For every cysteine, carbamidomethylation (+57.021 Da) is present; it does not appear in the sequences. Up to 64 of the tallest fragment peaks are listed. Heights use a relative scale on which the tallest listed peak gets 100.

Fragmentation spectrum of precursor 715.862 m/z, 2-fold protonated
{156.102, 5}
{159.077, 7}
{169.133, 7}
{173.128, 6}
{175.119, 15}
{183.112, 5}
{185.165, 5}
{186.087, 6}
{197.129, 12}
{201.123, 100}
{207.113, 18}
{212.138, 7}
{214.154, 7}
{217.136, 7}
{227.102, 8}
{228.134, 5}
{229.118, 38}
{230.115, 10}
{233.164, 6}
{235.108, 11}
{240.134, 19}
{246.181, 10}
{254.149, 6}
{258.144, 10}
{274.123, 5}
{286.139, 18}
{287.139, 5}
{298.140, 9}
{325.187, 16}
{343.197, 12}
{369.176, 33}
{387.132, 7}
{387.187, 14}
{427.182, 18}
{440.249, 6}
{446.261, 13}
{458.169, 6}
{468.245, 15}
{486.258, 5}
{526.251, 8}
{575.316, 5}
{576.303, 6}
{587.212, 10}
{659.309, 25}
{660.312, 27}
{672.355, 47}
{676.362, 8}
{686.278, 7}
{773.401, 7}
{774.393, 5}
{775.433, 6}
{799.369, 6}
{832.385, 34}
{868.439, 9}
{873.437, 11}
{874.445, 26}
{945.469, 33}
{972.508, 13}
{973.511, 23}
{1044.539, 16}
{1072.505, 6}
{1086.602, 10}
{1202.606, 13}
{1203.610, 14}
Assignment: DIGTVICPEAEVK (99%)
Intensity explained: 55%; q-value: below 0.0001; Protein match: Cytidylate kinase (cmk, Q5LLM6); Residues: 109-121; Protein's organism: Ruegeria pomeroyi; Precursor neutral mass: 1429.709 Da
Fragment annotation:
159.077	int GT
201.123	a2
227.102	int PE
229.118	b2
246.181	y2
258.144	a3
274.123	int IC
286.139	b3
298.140	int PEA
369.176	b4-H2O
387.132	int CPE
387.187	b4
427.182	int PEAE
446.261	y4
458.169	int CPEA
468.245	b5-H2O
486.258	b5
526.251	int PEAEV
672.355	y6
832.385	y7
945.469	y8
1044.539	y9
1202.606	y11
1203.610	y11 13C
Probably co-isolated: LTQIVTLPGESNR (2+), giving y1 175.119, b3 343.197, y6 659.309, y8 873.437, y9 972.508

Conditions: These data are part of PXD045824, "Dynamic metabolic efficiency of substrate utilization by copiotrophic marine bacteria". Species in the dataset: Alteromonas macleodii and Ruegeria pomeroyi DSS-3. Experimental condition: strain: DSS-3; material: cells; medium: acetate. The proteins were cleaved with trypsin. Instrument = Orbitrap Fusion.